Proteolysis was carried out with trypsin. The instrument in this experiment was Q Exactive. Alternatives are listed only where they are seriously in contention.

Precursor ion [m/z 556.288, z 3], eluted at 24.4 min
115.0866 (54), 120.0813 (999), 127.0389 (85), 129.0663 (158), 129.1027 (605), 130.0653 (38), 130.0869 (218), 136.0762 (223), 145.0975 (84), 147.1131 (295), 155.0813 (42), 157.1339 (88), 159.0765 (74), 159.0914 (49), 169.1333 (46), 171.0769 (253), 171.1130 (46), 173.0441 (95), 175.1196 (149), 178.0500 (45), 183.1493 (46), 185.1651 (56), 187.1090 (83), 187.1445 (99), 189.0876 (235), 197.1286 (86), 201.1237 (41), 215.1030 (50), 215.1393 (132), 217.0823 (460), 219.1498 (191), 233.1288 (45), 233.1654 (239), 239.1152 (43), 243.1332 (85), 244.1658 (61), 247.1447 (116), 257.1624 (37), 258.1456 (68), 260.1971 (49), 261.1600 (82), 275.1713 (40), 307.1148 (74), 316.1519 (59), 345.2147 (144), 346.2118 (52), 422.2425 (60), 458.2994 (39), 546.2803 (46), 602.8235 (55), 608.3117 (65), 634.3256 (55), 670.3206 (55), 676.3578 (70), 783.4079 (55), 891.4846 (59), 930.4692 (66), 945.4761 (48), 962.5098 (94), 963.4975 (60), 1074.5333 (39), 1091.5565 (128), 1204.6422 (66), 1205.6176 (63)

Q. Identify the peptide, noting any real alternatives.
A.
1. TDVFLEATRPDFQK, probability 0.99

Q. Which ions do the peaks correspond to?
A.
ion	m/z
y1 +K	147.1131
y2 +Q	275.1713
y3 +F	422.2425
y5 +PD	634.3256
y7 +TR	891.4846
y8 +A	962.5098
y9 +E	1091.5565
y9++	546.2803
y10 +L	1204.6422
y10++	602.8235
y11++ +F	676.3578
y13++ +DV	783.4079
b2 +TD	217.0823
b3 +V	316.1519
y1-H2O	129.1027
y1-NH3	130.0869
y2-H2O	257.1624
y2-NH3	258.1456
y8-NH3	945.4761
y9-NH3	1074.5333
a2	189.0876
DV-CO internal	187.1090
DV internal	215.1030
LE-CO internal	215.1393
VF-CO internal	219.1498
FL-CO internal	233.1654
LE internal	243.1332
VF internal	247.1447
FL internal	261.1600
immonium F	120.0813

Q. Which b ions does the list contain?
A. b2 and b3.